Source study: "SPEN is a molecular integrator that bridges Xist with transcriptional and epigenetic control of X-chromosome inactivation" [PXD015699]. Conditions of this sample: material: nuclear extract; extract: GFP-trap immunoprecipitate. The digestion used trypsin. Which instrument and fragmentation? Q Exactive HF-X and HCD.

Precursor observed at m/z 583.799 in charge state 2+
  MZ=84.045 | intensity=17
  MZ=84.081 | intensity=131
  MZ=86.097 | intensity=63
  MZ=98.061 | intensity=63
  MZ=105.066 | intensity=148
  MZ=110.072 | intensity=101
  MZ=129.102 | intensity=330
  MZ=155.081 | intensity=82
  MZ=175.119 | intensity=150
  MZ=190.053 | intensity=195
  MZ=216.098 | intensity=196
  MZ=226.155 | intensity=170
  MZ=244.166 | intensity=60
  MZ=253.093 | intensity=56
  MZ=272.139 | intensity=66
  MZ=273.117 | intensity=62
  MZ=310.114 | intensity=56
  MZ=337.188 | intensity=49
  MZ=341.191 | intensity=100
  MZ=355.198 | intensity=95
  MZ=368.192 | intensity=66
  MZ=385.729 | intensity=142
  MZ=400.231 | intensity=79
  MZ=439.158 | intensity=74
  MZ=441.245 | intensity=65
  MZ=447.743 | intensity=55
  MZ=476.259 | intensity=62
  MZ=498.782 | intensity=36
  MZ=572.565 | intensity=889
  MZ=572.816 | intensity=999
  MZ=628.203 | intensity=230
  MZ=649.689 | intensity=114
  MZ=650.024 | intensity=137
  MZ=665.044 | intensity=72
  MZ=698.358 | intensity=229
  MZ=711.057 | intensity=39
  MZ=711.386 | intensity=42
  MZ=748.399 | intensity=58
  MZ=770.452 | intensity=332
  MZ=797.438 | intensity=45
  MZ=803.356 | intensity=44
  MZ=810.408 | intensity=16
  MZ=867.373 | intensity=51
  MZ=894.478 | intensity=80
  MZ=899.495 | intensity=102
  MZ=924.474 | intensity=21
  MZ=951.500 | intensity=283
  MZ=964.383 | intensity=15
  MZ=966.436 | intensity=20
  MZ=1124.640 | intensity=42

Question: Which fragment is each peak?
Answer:
y1 +R	175.119
y3 +PQ	400.231
y6 +NPS	698.358
y8 +PV	894.478
y8++	447.743
y9 +G	951.500
y9++	476.259
b2 +SQ	216.098
b3 +G	273.117
immonium Q-NH3	84.045

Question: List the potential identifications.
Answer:
* SQGPVNPSPQR (99%)